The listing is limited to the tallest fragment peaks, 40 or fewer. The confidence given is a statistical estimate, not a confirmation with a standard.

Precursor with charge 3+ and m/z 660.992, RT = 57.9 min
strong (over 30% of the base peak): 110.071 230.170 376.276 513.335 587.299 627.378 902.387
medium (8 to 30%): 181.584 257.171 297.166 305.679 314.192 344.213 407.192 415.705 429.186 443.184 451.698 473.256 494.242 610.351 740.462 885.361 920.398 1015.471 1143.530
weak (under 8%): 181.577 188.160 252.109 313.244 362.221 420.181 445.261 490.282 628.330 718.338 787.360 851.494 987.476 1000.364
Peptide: [+229.1629]-NENMS[+79.9663]DIQINHK[+229.1629] (0.99)
Mods: a TMT 6/10/11-plex tag on the N-terminus, phosphorylation on S5 and a TMT 6/10/11-plex tag on K12
Formula: C74[13C]8H136N21[15N]2O29PS
Theoretical neutral mass: 1979.9542 Da
Matched intensity: 79%
Cleavages seen: 9 of 11
Source protein: Serine/threonine protein kinase, putative (PF3D7_1356800, Q8IDD4)
Position in protein: 2642-2653
Organism: Plasmodium falciparum
Observed mass: 1979.954 Da
Interpreted peaks: 230.17 -> cleaved tag, 902.39 -> b6-H3PO4, 376.28 -> y1, 627.38 -> y3, 513.34 -> y2, 110.07 -> immonium H, 587.30 -> b3, 1015.47 -> b7-H3PO4, 473.26 -> b2, 257.17 -> y2 2+, 1143.53 -> b8-H3PO4, 740.46 -> y4, 344.21 -> b1, 610.35 -> y3-NH3, 314.19 -> y3 2+, 305.68 -> y3-NH3 2+, 445.26 -> a2, 718.34 -> b4, 1000.36 -> b6, 851.49 -> y5-NH3, 628.33 -> precursor-H3PO4 3+, 252.11 -> internal NH, 787.36 -> b5-H3PO4, 362.22 -> y4-NH3 2+

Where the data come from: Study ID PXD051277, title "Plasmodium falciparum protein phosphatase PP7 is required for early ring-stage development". The analysed material came from Plasmodium falciparum 3D7. Experimental condition: strain: 3D7 DiCre PP7-HA:loxP; material: schizonts (saponin-lysed parasite pellet); medium: RPMI 1640 with Albumax II in human erythrocytes; extract: SMOAC phosphopeptide enrichment, basic reversed-phase fractionation; tmt channels: vehicle (DMSO) vs rapamycin-induced PP7 disruption, 5 each; fraction: fraction 4. Protein digestion was performed with trypsin. How were the spectra acquired? On Orbitrap Eclipse, using HCD.